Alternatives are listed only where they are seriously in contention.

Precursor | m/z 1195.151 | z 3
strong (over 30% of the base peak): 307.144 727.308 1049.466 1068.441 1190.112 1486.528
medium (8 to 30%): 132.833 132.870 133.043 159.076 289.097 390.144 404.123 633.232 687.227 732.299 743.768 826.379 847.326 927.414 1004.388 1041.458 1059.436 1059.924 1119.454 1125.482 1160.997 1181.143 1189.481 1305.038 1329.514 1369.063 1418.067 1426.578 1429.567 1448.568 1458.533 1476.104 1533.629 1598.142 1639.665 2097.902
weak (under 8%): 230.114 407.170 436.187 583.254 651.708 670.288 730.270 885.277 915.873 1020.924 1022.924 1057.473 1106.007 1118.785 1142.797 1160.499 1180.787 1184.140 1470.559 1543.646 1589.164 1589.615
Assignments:
133.043: Imm-C(cam)
159.076: b2
230.114: b3
289.097: int(C[Carbamidomethyl]Q)
307.144: y2
390.144: b4
404.123: int(C[Carbamidomethyl]QD)
436.187: y3
583.254: y4
633.232: b6
670.288: y5
727.308: y6
732.299: b7
826.379: y7
847.326: b8
1049.466: y19²⁺
1106.007: y20²⁺
1118.785: y29³⁺
1189.481: precursor-NH3³⁺
1369.063: y24²⁺
1418.067: y25-NH3²⁺
1426.578: y25²⁺
1458.533: a13
1476.104: y26²⁺
1486.528: b13
1533.629: y27²⁺
2097.902: y19
Call: TGAC[Carbamidomethyl]QDVDEC[Carbamidomethyl]QAIPGLC[Carbamidomethyl]QGGNC[Carbamidomethyl]INTVGSFEC[Carbamidomethyl]K + a calcium ion in place of two protons (+37.947 Da) (site open)
Confidence in the match: fairly high
Protein match: Fibrillin-1 (FBN1, P35555)

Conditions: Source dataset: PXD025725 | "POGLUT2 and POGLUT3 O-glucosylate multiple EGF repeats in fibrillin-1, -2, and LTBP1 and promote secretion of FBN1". The sample comes from Homo sapiens. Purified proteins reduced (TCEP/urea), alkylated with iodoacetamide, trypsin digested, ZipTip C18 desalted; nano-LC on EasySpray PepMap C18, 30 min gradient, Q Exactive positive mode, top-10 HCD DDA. Experimental condition: strain: HEK293T; material: recombinant protein purified from conditioned medium; genotype: POGLUT2 and POGLUT3 double knockout; protein: FBN1 N-terminal fragment. Proteolytic enzyme: trypsin. The spectra come from Q Exactive, and fragmentation was by HCD.